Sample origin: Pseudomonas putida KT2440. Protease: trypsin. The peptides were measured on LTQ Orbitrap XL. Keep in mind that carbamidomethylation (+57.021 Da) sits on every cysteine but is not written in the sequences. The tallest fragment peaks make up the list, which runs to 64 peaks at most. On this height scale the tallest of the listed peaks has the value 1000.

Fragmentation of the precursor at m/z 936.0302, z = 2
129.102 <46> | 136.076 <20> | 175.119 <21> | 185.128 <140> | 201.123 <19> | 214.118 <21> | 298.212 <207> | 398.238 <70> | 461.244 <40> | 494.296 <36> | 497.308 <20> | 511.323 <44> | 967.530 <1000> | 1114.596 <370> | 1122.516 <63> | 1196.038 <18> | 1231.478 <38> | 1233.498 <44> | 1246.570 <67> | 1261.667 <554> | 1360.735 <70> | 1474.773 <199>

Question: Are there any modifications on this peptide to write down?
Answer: Modifications to report: none.

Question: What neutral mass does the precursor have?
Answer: It comes to 1870.046 Da, via (m/z − 1.00728) × 2.

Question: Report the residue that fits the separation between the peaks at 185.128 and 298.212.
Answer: Spacing 113.084 -> leucine or isoleucine (L/I), residue mass 113.084.

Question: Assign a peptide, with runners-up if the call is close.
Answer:
  IALVNVFFPPQAIGGATR	0.99

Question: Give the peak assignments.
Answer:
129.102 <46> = none | 136.076 <20> = none | 175.119 <21> = y1 | 185.128 <140> = b2 | 201.123 <19> = none | 214.118 <21> = internal VN | 298.212 <207> = b3 | 398.238 <70> = internal ALVN | 461.244 <40> = y5 | 494.296 <36> = b5-NH3 | 497.308 <20> = none | 511.323 <44> = b5 | 967.530 <1000> = y10 | 1114.596 <370> = y11 | 1122.516 <63> = none | 1196.038 <18> = none | 1231.478 <38> = none | 1233.498 <44> = none | 1246.570 <67> = none | 1261.667 <554> = y12 | 1360.735 <70> = y13 | 1474.773 <199> = y14

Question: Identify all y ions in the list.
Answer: y1, y5, y10, y11, y12, y13 and y14.